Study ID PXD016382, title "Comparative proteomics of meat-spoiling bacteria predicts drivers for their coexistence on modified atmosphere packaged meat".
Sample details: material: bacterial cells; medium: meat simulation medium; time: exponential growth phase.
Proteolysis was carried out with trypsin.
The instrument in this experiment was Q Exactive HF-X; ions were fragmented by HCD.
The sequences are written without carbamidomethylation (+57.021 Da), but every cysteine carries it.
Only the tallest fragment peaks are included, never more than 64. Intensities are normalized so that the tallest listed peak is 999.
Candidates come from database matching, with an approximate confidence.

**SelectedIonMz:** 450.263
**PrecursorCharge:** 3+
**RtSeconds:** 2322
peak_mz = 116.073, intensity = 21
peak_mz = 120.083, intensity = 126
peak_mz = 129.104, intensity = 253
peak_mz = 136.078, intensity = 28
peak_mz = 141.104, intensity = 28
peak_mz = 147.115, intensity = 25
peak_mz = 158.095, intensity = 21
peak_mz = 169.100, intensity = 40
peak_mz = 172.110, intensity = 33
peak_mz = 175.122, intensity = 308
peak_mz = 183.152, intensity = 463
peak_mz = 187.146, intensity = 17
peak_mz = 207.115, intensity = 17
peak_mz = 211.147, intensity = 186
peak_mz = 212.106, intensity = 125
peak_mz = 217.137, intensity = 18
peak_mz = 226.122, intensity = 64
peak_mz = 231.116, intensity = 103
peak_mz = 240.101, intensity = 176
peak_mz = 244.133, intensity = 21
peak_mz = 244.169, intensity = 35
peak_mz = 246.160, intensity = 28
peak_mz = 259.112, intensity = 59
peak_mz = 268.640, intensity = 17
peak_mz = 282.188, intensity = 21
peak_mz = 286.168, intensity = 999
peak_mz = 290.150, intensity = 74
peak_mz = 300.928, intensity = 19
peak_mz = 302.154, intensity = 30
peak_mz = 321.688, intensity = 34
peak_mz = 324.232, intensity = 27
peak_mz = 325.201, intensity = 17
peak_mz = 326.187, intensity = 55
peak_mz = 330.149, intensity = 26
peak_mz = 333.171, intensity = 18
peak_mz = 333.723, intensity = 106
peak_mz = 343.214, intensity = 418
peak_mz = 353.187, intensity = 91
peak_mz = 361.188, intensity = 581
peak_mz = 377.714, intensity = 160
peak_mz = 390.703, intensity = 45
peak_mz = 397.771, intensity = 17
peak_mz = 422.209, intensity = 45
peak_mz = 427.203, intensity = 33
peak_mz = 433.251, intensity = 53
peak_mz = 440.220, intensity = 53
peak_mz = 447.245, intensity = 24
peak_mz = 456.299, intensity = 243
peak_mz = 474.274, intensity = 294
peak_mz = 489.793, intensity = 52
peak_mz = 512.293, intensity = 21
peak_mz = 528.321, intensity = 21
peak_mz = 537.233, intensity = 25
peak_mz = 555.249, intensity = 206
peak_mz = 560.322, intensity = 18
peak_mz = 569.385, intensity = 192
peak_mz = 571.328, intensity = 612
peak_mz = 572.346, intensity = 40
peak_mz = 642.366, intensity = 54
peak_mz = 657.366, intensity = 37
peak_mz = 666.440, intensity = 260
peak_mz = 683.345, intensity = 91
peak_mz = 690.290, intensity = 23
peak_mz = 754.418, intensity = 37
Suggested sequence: QELS[Dehydrated]DKPLLPAR
Confidence: 0.60
Other contenders: QELSD[Dehydrated]KPLLPAR (0.20); QE[Dehydrated]LSDKPLLPAR (0.05)
The fragments leave the site open.
Protein: Quinol oxidase subunit 2 (qoxA, A0A1D2L6J8); Location: 299-310; Neutral mass: 1347.767 Da
Identified fragments for the first candidate:
158.095	y1-NH3
172.110	y3 2+
175.122	y1
240.101	b2-H2O
246.160	y2
324.232	PLL internal
325.201	y3-H2O
326.187	y3-NH3
333.171	b6-H2O 2+
333.723	y6 2+
343.214	y3
353.187	b3-H2O
390.703	b7 2+
397.771	y7 2+
422.209	b4-H2O
440.220	b4
447.245	b8 2+
456.299	y4
489.793	y9 2+
537.233	b5-H2O
555.249	b5
569.385	y5
666.440	y6
683.345	b6